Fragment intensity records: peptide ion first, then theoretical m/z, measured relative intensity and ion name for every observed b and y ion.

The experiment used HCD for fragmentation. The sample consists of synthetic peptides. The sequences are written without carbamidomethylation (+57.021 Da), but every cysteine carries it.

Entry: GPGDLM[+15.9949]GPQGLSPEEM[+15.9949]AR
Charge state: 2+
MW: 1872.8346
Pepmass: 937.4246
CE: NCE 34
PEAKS
155.081 [10.8] b2
175.119 [72.0] y1
212.103 [83.0] b3
246.156 [18.9] y2
327.130 [21.7] b4
440.214 [13.1] b5
587.249 [36.2] b6
748.329 [17.7] y6
948.445 [8.9] y8
1133.526 [100.0] y10
$$$$

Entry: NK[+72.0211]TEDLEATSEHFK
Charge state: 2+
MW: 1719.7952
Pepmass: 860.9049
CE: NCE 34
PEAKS
147.113 [5.9] y1
294.181 [11.5] y2
315.166 [100.0] b2
416.214 [17.7] b3
431.240 [30.3] y3
545.257 [2.9] b4
560.283 [6.6] y4
647.315 [20.3] y5
660.284 [8.3] b5
748.362 [22.1] y6
773.368 [2.4] b6
819.400 [34.1] y7
948.442 [27.9] y8
1061.526 [23.8] y9
1161.527 [2.3] b10
1176.553 [24.5] y10
1305.596 [24.5] y11
1406.643 [56.7] y12
$$$$

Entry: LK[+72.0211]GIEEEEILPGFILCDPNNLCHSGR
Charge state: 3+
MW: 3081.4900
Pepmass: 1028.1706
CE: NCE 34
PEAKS
175.119 [75.9] y1
232.140 [100.0] y2
314.207 [70.8] b2
319.172 [36.5] y3
371.229 [91.9] b3
1000.483 [33.3] b8
1356.641 [29.8] y23++
$$$$

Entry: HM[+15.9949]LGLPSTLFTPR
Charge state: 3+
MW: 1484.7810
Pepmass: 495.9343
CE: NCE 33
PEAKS
175.119 [11.0] y1
228.107 [2.2] b4++
260.648 [0.9] y4++
272.172 [17.6] y2
285.102 [20.1] b2
317.190 [1.3] y5++
333.176 [2.3] b6++
373.219 [25.1] y3
398.186 [6.6] b3
427.215 [1.3] b8++
455.207 [32.8] b4
459.756 [2.4] y8++
520.288 [100.0] y4
568.291 [91.5] b5
601.351 [0.7] y11++
633.372 [37.2] y5
665.344 [0.8] b6
734.420 [20.0] y6
752.376 [2.5] b7
821.452 [21.4] y7
853.424 [5.6] b8
918.504 [5.7] y8
966.508 [1.1] b9
$$$$

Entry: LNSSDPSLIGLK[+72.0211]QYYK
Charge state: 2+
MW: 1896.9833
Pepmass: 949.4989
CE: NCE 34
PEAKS
147.113 [23.5] y1
228.134 [62.0] b2
310.176 [14.9] y2
315.166 [28.6] b3
402.198 [4.7] b4
473.239 [22.2] y3
517.225 [10.7] b5
601.298 [28.4] y4
701.310 [5.7] b7
801.414 [33.8] y5
814.394 [4.6] b8
914.498 [8.5] y6
971.520 [100.0] y7
1084.604 [45.4] y8
1197.688 [13.2] y9
1284.720 [16.3] y10
1381.773 [60.3] y11
1496.800 [4.7] y12
1583.832 [5.8] y13
1670.864 [4.9] y14
$$$$

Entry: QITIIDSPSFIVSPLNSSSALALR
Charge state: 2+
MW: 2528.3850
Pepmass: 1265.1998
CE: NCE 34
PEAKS
175.119 [17.5] y1
242.150 [45.8] b2
288.203 [6.5] y2
343.198 [48.3] b3
359.240 [10.9] y3
456.282 [23.5] b4
472.324 [5.9] y4
543.361 [6.2] y5
569.366 [5.7] b5
630.393 [5.1] y6
684.393 [5.1] b6
717.425 [8.0] y7
771.425 [4.8] b7
804.457 [12.4] y8
831.465 [1.1] y16++
879.991 [1.5] y17++
918.500 [12.8] y9
955.509 [0.8] b9
1031.584 [4.0] y10
1102.578 [1.3] b10
1128.637 [83.3] y11
1144.628 [1.3] y22++
1215.662 [100.0] b11
1215.669 [100.0] y12
1314.730 [76.1] b12
1314.738 [76.1] y13
1427.822 [36.4] y14
1574.890 [12.7] y15
1661.922 [11.6] y16
1758.975 [71.8] y17
1846.007 [30.4] y18
1961.034 [23.5] y19
$$$$

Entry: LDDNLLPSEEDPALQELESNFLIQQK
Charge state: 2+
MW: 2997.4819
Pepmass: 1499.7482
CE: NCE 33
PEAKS
229.118 [36.7] b2
403.230 [24.0] y3
458.188 [100.0] b4
516.314 [47.1] y4
571.272 [68.7] b5
$$$$

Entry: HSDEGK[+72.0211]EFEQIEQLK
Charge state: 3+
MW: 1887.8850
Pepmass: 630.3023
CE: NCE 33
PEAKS
147.113 [24.9] y1
225.098 [23.1] b2
260.197 [21.2] y2
340.125 [9.2] b3
363.656 [7.9] b6++
388.255 [14.6] y3
428.178 [6.4] b7++
469.168 [16.5] b4
501.712 [3.3] b8++
517.298 [45.4] y4
526.189 [16.1] b5
566.233 [2.9] b9++
630.382 [36.2] y5
726.305 [69.7] b6
758.441 [37.8] y6
855.348 [100.0] b7
887.483 [40.3] y7
1002.416 [19.8] b8
1034.552 [27.4] y8
1131.459 [10.7] b9
1163.594 [10.8] y9
1259.517 [12.0] b10
$$$$

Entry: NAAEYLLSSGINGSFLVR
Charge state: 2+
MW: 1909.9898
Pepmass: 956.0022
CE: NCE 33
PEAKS
175.119 [39.0] y1
186.087 [33.4] b2
257.124 [20.2] b3
274.187 [4.2] y2
386.167 [25.2] b4
387.271 [4.2] y3
534.340 [4.8] y4
549.230 [14.8] b5
621.372 [3.0] y5
662.314 [9.0] b6
678.393 [9.8] y6
775.398 [5.6] b7
792.436 [17.8] y7
905.520 [11.3] y8
962.542 [33.0] y9
1049.574 [41.7] y10
1119.568 [5.8] b11
1136.606 [100.0] y11
1249.690 [66.8] y12
1362.774 [34.1] y13
1525.837 [24.5] y14
1654.880 [5.3] y15
$$$$

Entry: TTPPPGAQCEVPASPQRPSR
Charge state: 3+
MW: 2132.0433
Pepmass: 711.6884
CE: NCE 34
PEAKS
175.119 [22.5] y1
203.103 [6.0] b2
322.185 [2.1] y5++
359.204 [3.5] y3
498.273 [13.1] y9++
547.807 [9.0] y10++
692.344 [9.9] y12++
756.373 [4.1] y13++
791.891 [6.0] y14++
820.402 [20.5] y15++
868.928 [100.0] y16++
887.931 [4.1] b17++
917.455 [56.6] y17++
965.981 [34.0] y18++
995.538 [5.1] y9
$$$$

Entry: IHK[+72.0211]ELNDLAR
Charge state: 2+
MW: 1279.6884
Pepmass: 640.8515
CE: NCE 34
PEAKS
175.119 [11.0] y1
246.156 [1.2] y2
251.150 [42.6] b2
359.240 [14.1] y3
451.266 [15.1] b3
461.735 [0.5] b7++
474.267 [2.3] y4
515.780 [2.0] y8++
580.309 [4.6] b4
584.309 [59.3] y9++
588.310 [7.3] y5
693.393 [1.2] b5
701.394 [14.0] y6
830.437 [44.6] y7
922.463 [3.6] b7
1030.553 [100.0] y8
1035.547 [0.8] b8
1167.612 [3.0] y9
$$$$